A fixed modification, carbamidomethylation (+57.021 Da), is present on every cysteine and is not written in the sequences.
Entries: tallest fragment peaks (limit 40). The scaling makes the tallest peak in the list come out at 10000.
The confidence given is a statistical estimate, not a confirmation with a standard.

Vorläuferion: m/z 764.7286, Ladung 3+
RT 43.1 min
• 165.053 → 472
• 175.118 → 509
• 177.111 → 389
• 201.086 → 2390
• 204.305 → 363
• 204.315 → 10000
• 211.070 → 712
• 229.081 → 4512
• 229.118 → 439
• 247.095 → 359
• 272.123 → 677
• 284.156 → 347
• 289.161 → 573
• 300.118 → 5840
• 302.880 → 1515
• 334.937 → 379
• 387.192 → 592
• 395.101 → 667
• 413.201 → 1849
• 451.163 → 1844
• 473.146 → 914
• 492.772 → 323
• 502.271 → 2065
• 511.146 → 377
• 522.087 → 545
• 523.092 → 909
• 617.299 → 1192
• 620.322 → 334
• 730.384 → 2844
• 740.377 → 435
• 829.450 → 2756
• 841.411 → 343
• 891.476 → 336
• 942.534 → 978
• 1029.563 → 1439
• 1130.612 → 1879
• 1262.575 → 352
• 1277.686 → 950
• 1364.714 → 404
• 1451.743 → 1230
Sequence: [Acetyl]-DAAIIDVTSSFTSLVLDNVNR 85%
Formula: C99H162N26O36 | Calculated mass: 2291.1645 Da | Error: -0.2 ppm | Share of listed intensity explained: 61% | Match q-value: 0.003
Identified fragments: y1 175.118; a2 201.086; b2-18 211.070; b2 229.081; int ID 229.118; a3 272.123; y2 289.161; b3 300.118; b4 413.201; y4 502.271; y5 617.299; y6 730.384; b7 740.377; y7 829.450; y8 942.534; y9 1029.563; y10 1130.612; y11 1277.686; y12 1364.714; y13 1451.743

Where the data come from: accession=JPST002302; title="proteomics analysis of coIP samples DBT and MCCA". Source species: Mus musculus. Recorded for this sample: genotype: wild type; treatment: anti-MCCA antibody pull-down. Protein cleavage by trypsin. Instrument and fragmentation method: Q Exactive, HCD.